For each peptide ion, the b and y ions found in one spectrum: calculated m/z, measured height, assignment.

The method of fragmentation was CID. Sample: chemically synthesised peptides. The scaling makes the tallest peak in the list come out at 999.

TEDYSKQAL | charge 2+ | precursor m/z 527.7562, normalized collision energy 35
203.139   250 y2
230.150   2 y4 2+
231.098   403 b2
331.198   37 y3
346.124   227 b3
355.198   4 y6 2+
362.661   5 b6 2+
412.711   18 y7 2+
426.690   50 b7 2+
459.293   111 y4
462.209   546 b8 2+
477.232   14 y8 2+
509.188   270 b4
546.325   282 y5
596.220   77 b5
709.388   231 y6
724.315   74 b6
824.415   999 y7
852.373   205 b7
923.411   297 b8
953.457   10 y8

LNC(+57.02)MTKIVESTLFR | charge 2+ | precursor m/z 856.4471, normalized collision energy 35
322.187   18 y2
388.165   72 b3
426.235   34 y7 2+
431.220   90 b7 2+
435.271   61 y3
519.205   24 b4
536.319   76 y4
545.275   23 b9 2+
588.791   89 b10 2+
597.348   81 y10 2+
620.253   153 b5
623.351   163 y5
639.315   71 b11 2+
695.857   58 b12 2+
742.884   414 y12 2+
748.348   99 b6
752.394   999 y6
769.391   152 b13 2+
799.905   399 y13 2+
851.462   65 y7
861.432   28 b7
960.501   317 b8
964.546   222 y8
1089.543   124 b9
1092.641   424 y9
1176.575   48 b10
1193.689   115 y10
1277.623   29 b11
1324.729   28 y11
1390.707   15 b12
1484.760   21 y12
1537.775   75 b13

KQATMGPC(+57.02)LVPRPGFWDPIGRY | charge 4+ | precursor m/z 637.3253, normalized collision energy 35
182.081   5 y1
198.106   1 y3 2+
215.126   3 b4 2+
257.161   2 b2
303.174   122 y5 2+
309.157   2 b6 2+
328.198   12 b3
338.182   6 y2
357.684   2 b7 2+
360.687   34 y6 2+
395.204   40 y3
429.246   49 b4
437.699   27 b8 2+
447.237   9 b12 3+
453.727   7 y7 2+
455.235   16 y11 3+
487.586   17 y12 3+
494.241   66 b9 2+
508.288   37 y4
520.609   28 y13 3+
527.261   35 y8 2+
543.775   218 b10 2+
547.618   14 b15 3+
555.772   8 y9 2+
558.303   11 y14 3+
560.286   43 b5
592.302   10 b11 2+
604.298   11 y10 2+
605.341   177 y5
609.645   31 b16 3+
611.647   8 y15 3+
617.308   40 b6
643.998   32 y16 3+
647.987   19 b17 3+
663.005   35 y17 3+
670.352   12 b12 2+
680.338   25 b18 3+
682.349   4 y11 2+
714.360   4 b7
718.033   12 b19 3+
720.367   35 y6
730.875   999 y12 2+
737.040   4 b20 3+
747.389   7 b14 2+
780.410   167 y13 2+
789.073   34 b21 3+
806.733   8 y21 3+
820.924   76 b15 2+
836.952   148 y14 2+
874.391   13 b8
906.447   4 y7
916.967   23 y15 2+
965.493   4 y16 2+
971.477   190 b17 2+
987.475   25 b9
994.004   4 y17 2+
1020.003   4 b18 2+
1053.515   1 y8
1059.524   1 y18 2+
1076.545   2 b19 2+
1086.543   11 b10
1105.056   1 b20 2+
1110.537   1 y9
1145.567   3 y20 2+
1207.589   1 y10
1209.596   1 y21 2+

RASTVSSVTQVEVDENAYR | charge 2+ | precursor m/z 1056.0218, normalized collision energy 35
315.178   14 b3
416.225   13 b4
445.241   10 b9 2+
509.270   54 b10 2+
515.294   25 b5
523.262   171 y4
602.326   53 b6
623.325   26 b12 2+
652.305   999 y5
662.312   71 y11 2+
672.859   57 b13 2+
689.358   41 b7
730.373   80 b14 2+
755.363   84 y13 2+
767.332   111 y6
788.426   96 b8
848.413   61 y15 2+
866.400   300 y7
887.434   24 b17 2+
889.474   30 b9
968.966   72 b18 2+
995.443   101 y8
1017.532   125 b10
1094.511   37 y9
1116.601   101 b11
1222.570   13 y10
1245.643   342 b12
1323.618   84 y11
1344.712   66 b13
1422.686   57 y12
1459.739   963 b14
1509.718   29 y13
1588.781   181 b15
1596.750   14 y14
1702.824   81 b16
1773.861   26 b17
1796.866   35 y16
1936.925   53 b18
1954.935   12 y18